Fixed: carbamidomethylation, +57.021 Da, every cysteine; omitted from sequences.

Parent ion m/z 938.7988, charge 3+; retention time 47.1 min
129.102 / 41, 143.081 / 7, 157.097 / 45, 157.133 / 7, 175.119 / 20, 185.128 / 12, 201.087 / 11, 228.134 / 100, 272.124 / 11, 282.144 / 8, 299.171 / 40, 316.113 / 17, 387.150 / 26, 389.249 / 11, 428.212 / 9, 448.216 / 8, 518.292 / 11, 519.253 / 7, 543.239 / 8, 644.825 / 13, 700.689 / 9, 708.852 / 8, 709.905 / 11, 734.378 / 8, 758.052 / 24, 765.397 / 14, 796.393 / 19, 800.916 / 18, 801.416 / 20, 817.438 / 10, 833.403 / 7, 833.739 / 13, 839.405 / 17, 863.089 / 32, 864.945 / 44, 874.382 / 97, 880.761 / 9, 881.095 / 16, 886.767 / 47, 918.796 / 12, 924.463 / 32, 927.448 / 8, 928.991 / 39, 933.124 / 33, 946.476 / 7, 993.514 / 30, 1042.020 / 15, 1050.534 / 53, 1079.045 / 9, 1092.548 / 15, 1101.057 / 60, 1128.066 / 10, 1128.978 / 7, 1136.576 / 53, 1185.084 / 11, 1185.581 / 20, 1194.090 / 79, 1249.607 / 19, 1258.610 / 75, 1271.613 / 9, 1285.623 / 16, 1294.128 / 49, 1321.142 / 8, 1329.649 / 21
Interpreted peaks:
175.119: y1
389.249: y3
518.292: y4
817.438: y7
946.476: y8
644.825: y11^2
708.852: y12^2
765.397: y13^2
800.916: y14^2
864.945: y15^2
928.991: y16^2
993.514: y17^2
1050.534: y18^2
1101.057: y19^2
1136.576: y20^2
1194.090: y21^2
1258.610: y22^2
839.405: y22^3
1294.128: y23^2
863.089: y23^3
1329.649: y24^2
886.767: y24^3
157.097: b1
228.134: b2
299.171: b3
428.212: b4
543.239: b5
1271.613: y11-NH3
1042.020: y18-NH3^2
1092.548: y19-NH3^2
1128.066: y20-NH3^2
1185.084: y21-H2O^2
1185.581: y21-NH3^2
1249.607: y22-H2O^2
1321.142: y24-NH3^2
129.102: a1
933.124: precursor-NH3^3
143.081: int AA
157.133: int AL-CO
185.128: int AL
201.087: int AE
272.124: int AAE
316.113: int AED
387.150: int AAED
801.416: y14^2 13C
Possible sequences: {"[Carbamyl]-LAAEDATNEKQALQGEREGLEETLR": "very high"}
Elemental formula: C115H192N36O46; Explained intensity: 79%; Taxon: Homo sapiens

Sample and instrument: The origin of the sample is Homo sapiens. Conditions of this sample: clinical group: histologically normal; time: fetal; material: testis; extract: basic reversed-phase peptide fractionation; method: basic reversed-phase fractionation, LTQ Orbitrap Elite; fraction: 10. Digest: trypsin. The fragments were produced by HCD.